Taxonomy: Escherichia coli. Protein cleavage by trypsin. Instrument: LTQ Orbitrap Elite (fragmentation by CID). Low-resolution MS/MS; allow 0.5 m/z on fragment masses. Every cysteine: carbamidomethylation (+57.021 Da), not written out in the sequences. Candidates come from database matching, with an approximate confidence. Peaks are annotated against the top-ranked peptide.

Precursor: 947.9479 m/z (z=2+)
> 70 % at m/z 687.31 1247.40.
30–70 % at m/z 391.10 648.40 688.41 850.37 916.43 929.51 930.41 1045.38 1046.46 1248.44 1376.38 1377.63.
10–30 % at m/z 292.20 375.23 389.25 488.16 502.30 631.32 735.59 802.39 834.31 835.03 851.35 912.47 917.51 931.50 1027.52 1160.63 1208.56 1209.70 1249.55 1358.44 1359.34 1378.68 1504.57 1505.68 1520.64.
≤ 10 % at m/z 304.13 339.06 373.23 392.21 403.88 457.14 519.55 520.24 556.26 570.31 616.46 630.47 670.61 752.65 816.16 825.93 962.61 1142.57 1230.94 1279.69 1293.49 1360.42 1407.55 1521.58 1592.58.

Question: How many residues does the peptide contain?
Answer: It contains 16 residues.

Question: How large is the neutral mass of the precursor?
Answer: A neutral mass of 1893.881 Da follows from (m/z − 1.00728) × 2.

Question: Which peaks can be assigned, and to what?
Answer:
304.13,y2
373.23,b3-18
375.23,y3
391.10,b3
392.21,b3 13C
488.16,y4
502.30,b4-17
519.55,b4
616.46,y5
630.47,b5-18
631.32,b5-17
648.40,b5
687.31,y6
688.41,y6 13C
735.59,b6
802.39,y7
834.31,y14^2
850.37,b7
851.35,b7 13C
916.43,y8
917.51,y8 13C
962.61,b8-17
1027.52,y9-18
1045.38,y9
1046.46,y9 13C
1142.57,y10-18
1160.63,y10
1208.56,b10
1209.70,b10 13C
1247.40,y11
1248.44,y11 13C
1279.69,b11
1376.38,y12
1407.55,b12
1504.57,y13
1505.68,y13 13C
1520.64,b13
1521.58,b13 13C

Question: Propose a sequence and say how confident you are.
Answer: NLYKESDENDAQIAER [0.99]

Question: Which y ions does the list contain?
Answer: y2, y3, y4, y5, y6, y7, y8, y9, y10, y11, y12, y13 and y14.

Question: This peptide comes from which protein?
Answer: 1-deoxyxylulose-5-phosphate synthase YajO (yajO, P77735), residues 238 to 253.

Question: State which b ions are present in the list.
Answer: b3, b4, b5, b6, b7, b10, b11, b12 and b13.